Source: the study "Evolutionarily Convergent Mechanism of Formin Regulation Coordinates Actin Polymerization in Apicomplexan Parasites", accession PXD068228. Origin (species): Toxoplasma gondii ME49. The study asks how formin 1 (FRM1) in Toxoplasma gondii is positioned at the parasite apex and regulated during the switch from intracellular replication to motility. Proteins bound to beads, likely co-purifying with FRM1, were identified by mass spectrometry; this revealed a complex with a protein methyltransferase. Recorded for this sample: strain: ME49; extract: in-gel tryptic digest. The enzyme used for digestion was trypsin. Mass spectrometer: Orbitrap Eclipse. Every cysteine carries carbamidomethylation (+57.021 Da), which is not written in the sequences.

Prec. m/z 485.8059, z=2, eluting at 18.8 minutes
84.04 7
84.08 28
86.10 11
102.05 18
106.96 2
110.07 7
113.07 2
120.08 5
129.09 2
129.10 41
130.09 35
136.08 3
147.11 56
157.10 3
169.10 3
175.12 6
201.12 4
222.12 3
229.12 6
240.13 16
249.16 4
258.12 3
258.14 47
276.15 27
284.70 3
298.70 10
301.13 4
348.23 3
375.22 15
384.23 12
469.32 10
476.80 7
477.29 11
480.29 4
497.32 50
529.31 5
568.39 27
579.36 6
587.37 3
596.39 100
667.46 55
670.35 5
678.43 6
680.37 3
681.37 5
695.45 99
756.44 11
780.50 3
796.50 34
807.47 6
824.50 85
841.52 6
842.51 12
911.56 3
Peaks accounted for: 147.11 = y1+; 276.15 = y2+; 375.22 = y3+; 587.37 = y5+; 384.23 = b3+; 497.32 = b4+; 249.16 = b4++; 596.39 = b5+; 298.70 = b5++; 695.45 = b6+; 348.23 = b6++; 824.50 = b7+; 129.10 = y1-H2O+; 130.09 = y1-NH3+; 258.14 = y2-H2O+; 480.29 = b4-NH3+; 579.36 = b5-NH3+; 678.43 = b6-NH3+; 807.47 = b7-NH3+; 469.32 = a4+; 568.39 = a5+; 667.46 = a6+; 796.50 = a7+; 476.80 = precursor-H2O++; 477.29 = precursor-NH3++; 201.12 = int. VE-CO; 229.12 = int. VE; 84.04 = Imm-E-H2O; 84.08 = Imm-K-NH3; 86.10 = Imm-L/I; 102.05 = Imm-E
Shortlist:
  RVQLVVEK	99%
Modifications: none
Elemental formula: C43H79N13O12
Precursor mass error: +0.1 ppm
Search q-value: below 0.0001
Source protein: Eukaryotic translation initiation factor 3 subunit C (TGME49_294620, S8GL66)
Taxon: Toxoplasma gondii
Precursor neutral mass: 969.597 Da
Order not fixed by the main ion series: R1-Q3